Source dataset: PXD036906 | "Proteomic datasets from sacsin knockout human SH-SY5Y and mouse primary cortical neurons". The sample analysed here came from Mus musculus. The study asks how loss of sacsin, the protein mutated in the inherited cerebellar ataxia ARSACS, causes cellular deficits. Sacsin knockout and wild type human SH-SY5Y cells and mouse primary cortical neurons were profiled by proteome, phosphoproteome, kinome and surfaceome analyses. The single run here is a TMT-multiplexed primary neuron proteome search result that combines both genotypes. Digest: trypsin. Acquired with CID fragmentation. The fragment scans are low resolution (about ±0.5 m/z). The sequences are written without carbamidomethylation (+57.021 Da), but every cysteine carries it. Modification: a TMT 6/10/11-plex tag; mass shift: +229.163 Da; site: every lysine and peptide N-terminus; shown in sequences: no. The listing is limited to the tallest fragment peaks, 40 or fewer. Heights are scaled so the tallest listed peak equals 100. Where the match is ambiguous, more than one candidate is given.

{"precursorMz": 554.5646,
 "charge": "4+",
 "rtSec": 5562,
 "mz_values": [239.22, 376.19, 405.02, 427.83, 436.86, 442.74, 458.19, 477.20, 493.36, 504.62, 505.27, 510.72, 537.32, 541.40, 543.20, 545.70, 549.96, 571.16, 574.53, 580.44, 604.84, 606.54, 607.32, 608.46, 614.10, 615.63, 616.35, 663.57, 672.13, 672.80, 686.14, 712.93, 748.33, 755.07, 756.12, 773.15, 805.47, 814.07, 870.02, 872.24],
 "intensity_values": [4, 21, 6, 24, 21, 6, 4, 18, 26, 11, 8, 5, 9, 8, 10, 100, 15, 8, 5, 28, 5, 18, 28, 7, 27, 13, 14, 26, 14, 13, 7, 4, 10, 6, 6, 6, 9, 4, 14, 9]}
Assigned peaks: 376.19 -> y1 | 477.20 -> y2 | 239.22 -> y2++ | 615.63 -> y8++ | 672.13 -> y9++ | 510.72 -> y11+++ | 458.19 -> b2 | 571.16 -> b3 | 686.14 -> b4 | 773.15 -> b5 | 872.24 -> b6 | 436.86 -> b6++ | 493.36 -> b7++ | 748.33 -> b11++ | 805.47 -> b12++ | 870.02 -> b13++ | 712.93 -> y10-H2O++ | 543.20 -> a3 or y12-H2O+++ | 549.96 -> prec-H2O++++
Likeliest peptide: DLLDSVLPHLYNETK
Match confidence: 99%
Modifications: only the fixed ones; Formula: C95[13C]8H165N21[15N]2O30; Intensity explained: 38%; Backbone bonds with an ion: 10 of 14; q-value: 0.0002; Protein: Cullin-associated NEDD8-dissociated protein 1 (Cand1, Q6ZQ38); Protein's organism: Mus musculus; Measured neutral mass: 2214.229 Da; Residues whose order the peaks leave open: D1-L2, P8-Y11